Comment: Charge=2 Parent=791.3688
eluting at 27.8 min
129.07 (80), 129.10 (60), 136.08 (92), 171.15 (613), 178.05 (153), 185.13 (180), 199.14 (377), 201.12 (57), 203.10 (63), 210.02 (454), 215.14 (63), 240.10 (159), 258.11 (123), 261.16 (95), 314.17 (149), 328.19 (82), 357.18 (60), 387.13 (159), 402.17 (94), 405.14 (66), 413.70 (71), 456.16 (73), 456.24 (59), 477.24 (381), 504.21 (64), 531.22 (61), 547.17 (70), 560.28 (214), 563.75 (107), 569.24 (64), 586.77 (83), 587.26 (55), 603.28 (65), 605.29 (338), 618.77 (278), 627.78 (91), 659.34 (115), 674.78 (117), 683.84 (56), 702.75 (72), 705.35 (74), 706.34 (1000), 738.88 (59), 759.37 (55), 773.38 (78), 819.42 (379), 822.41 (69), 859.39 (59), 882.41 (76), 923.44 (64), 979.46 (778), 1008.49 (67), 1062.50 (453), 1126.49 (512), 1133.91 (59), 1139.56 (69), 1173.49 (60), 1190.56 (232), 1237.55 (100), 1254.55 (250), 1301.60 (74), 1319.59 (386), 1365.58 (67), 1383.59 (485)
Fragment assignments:
* 136.08 = imm Y
* 171.15 = a2
* 185.13 = y1
* 199.14 = b2
* 215.14 = internal IT
* 240.10 = internal EQ-H2O
* 258.11 = internal EQ
* 314.17 = y2
* 328.19 = b3
* 357.18 = internal VEQ
* 387.13 = internal EQM[+15.9949]-H2O
* 405.14 = internal EQM[+15.9949]
* 456.24 = b4
* 477.24 = y3
* 504.21 = internal VEQM[+15.9949]
* 563.75 = y8^2+
* 603.28 = b5
* 605.29 = y4
* 618.77 = y9-H2O^2+
* 627.78 = y9^2+
* 706.34 = y5
* 759.37 = p-CH4SO^2+
* 819.42 = y6
* 979.46 = y7
* 1062.50 = y8-CH4SO
* 1126.49 = y8
* 1190.56 = y9-CH4SO
* 1254.55 = y9
* 1319.59 = y10-CH4SO
* 1365.58 = y10-H2O
* 1383.59 = y10
Top candidate: VVEQM[+15.9949]C[+57.0215]ITQYER[+10.0083]
ID confidence: confident
PTMs: oxidation on M5, carbamidomethylation on C6 and a heavy SILAC label on R12 | Calculated monoisotopic mass: 1580.7202 Da | Intensity explained: 73% | Source protein: Major prion protein (PRNP, P04156) | Protein positions: 209-220 | Organism: Homo sapiens | Stretches of unproven order: none

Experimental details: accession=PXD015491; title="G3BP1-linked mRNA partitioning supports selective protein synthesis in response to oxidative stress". Sample origin: Homo sapiens. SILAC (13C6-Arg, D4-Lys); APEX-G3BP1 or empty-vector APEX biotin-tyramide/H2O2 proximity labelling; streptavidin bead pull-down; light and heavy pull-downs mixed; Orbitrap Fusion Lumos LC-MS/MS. The sample: strain: PC-3; material: cells; extract: streptavidin pull-down of APEX-biotinylated proteins; silac mix: light empty-vector APEX control and heavy APEX-G3BP1. Proteins were digested with trypsin. For these measurements the instrument was Orbitrap Fusion Lumos and fragmentation was done by HCD.